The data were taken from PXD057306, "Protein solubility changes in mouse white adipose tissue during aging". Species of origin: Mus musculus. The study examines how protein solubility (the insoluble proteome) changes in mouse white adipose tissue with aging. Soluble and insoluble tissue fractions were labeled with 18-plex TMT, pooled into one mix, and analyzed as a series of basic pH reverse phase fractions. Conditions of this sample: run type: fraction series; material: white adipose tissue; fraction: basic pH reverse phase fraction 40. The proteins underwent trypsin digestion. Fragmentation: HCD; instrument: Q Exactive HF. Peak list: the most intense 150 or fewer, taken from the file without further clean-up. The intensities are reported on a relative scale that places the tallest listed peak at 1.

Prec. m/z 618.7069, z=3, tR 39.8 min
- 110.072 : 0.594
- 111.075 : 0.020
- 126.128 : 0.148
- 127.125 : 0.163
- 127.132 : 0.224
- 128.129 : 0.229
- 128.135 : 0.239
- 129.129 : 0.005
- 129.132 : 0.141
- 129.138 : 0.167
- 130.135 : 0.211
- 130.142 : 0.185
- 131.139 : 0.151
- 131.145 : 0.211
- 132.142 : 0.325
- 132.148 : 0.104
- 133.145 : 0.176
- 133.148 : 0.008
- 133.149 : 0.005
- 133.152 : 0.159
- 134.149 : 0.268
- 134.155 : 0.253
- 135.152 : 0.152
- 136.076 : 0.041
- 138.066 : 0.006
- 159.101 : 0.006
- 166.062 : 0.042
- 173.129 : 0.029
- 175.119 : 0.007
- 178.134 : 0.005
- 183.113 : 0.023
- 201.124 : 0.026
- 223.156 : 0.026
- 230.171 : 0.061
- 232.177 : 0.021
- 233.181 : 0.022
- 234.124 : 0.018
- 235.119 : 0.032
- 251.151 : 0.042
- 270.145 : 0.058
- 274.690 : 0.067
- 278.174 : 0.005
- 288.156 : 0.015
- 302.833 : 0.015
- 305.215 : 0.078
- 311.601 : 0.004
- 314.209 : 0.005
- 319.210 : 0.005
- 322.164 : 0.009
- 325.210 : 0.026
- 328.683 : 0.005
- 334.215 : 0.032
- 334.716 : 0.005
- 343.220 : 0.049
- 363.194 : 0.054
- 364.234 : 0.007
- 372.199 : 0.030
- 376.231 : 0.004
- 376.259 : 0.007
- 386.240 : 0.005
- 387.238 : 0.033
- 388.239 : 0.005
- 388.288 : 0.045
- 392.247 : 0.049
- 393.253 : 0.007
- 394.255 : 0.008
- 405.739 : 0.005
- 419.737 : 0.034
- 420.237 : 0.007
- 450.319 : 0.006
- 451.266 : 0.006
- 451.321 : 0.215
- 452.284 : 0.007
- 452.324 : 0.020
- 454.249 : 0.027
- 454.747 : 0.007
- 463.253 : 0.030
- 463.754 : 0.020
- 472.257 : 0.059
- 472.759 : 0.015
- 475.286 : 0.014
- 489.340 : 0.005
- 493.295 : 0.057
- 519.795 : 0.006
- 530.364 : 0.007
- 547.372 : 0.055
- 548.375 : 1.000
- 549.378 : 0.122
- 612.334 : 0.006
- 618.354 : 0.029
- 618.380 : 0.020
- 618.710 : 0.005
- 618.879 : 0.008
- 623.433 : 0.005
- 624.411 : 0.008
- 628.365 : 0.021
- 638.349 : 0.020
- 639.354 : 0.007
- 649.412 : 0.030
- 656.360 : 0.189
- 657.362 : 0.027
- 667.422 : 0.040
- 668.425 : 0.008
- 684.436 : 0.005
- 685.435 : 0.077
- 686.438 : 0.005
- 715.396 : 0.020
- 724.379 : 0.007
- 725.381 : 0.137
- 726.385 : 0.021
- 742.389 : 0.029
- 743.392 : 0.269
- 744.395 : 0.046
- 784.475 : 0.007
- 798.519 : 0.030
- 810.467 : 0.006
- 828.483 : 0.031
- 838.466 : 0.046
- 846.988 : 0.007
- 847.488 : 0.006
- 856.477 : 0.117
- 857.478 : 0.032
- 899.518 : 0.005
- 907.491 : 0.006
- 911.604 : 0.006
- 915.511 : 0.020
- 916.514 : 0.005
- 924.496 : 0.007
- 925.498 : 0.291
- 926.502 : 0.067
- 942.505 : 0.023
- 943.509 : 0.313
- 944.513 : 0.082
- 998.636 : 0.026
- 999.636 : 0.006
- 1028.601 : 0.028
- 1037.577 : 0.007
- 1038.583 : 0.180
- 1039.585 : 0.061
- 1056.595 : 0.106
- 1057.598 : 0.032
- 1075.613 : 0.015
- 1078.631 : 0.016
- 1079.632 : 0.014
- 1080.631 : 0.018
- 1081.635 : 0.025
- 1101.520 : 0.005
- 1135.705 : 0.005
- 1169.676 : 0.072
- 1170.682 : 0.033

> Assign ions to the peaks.
451.321: y1+ +K[+304.2071], 548.375: y2+ +P, 274.690: y2++, 685.435: y3+ +H, 343.220: y3++, 798.519: y4+ +I, 911.604: y5+ +I, 998.636: y6+ +S, 392.247: b1+ +[+304.2071]-S, 493.295: b2+ +T, 656.360: b3+ +Y, 743.392: b4+ +S, 856.477: b5+ +I, 943.509: b6+ +S, 1056.595: b7+ +I, 1169.676: b8+ +I, 530.364: y2-H2O+, 667.422: y3-H2O+, 475.286: b2-H2O+, 638.349: b3-H2O+, 725.381: b4-H2O+, 838.466: b5-H2O+, 925.498: b6-H2O+, 1038.583: b7-H2O+, 628.365: a3+, 715.396: a4+, 828.483: a5+, 915.511: a6+, 1028.601: a7+, 618.710: parent+++, 173.129: internal SI-CO, 183.113: internal SI-H2O, 201.124: internal SI, 223.156: internal IH-CO, 235.119: internal HP, 251.151: internal IH, 270.145: internal SIS-H2O, 288.156: internal SIS, 314.209: internal ISI, 364.234: internal IIH, 451.266: internal SIIH, 110.072: immonium H, 136.076: immonium Y, 305.215: tag ion, 126.128: reporter, 127.125: reporter, 127.132: reporter, 128.129: reporter, 128.135: reporter, 129.129: reporter, 129.132: reporter, 129.138: reporter, 130.135: reporter, 130.142: reporter, 131.139: reporter, 131.145: reporter, 132.142: reporter, 132.148: reporter, 133.145: reporter, 133.148: reporter, 133.149: reporter, 133.152: reporter, 134.149: reporter, 134.155: reporter, 135.152: reporter, 111.075: immonium H isotope, 393.253: b1+ isotope, 452.324: y1+ isotope, 549.378: y2+ isotope, 639.354: b3-H2O+ isotope, 657.362: b3+ isotope, 668.425: y3-H2O+ isotope, 686.438: y3+ isotope, 726.385: b4-H2O+ isotope, 744.395: b4+ isotope, 857.478: b5+ isotope, 916.514: a6+ isotope, 926.502: b6-H2O+ isotope, 944.513: b6+ isotope, 999.636: y6+ isotope, 1039.585: b7-H2O+ isotope, 1057.598: b7+ isotope, 1170.682: b8+ isotope

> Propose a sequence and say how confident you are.
1. [+304.2071]-STYSISIIHPK[+304.2071] [99%]

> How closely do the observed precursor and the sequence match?
Error in ppm: +4.4 (calculated m/z 618.7042).

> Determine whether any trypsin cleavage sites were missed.
Count: 0.